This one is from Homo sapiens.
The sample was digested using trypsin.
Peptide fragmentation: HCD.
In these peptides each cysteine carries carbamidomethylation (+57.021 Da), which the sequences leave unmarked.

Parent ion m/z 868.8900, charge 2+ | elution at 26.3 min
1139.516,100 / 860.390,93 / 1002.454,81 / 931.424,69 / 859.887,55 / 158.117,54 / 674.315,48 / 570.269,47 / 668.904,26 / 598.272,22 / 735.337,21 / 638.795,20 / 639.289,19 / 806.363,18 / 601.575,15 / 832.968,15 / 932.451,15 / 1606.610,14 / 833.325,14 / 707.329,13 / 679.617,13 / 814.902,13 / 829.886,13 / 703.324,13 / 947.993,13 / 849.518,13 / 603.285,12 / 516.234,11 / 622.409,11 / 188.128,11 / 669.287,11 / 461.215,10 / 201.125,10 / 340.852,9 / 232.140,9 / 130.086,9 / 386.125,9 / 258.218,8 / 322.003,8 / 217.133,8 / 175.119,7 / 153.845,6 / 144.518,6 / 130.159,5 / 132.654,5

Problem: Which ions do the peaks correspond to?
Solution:
175.12 y1
232.14 y2
603.29 y6
674.32 y7
860.39 y9
931.42 y10
1002.45 y11
1139.52 y12
570.27 y12^2+
638.80 y13^2+
461.22 b5
598.27 b6
735.34 b7
806.36 b8
859.89 parent-H2O^2+

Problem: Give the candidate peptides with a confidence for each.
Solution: FGQGAHHAAGQ(deam)AGNEAGR (0.98)

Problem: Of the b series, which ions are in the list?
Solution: b5, b6, b7 and b8.

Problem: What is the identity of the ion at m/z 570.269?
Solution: m/z 570.269 is identified as y12^2+, representing the last 12 residues (HAAGQAGNEAGR), charge 2+.

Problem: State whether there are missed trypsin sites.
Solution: Zero missed sites.

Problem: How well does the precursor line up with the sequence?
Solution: The calculated m/z equals 868.8960; accordingly, the error equals -6.9 ppm.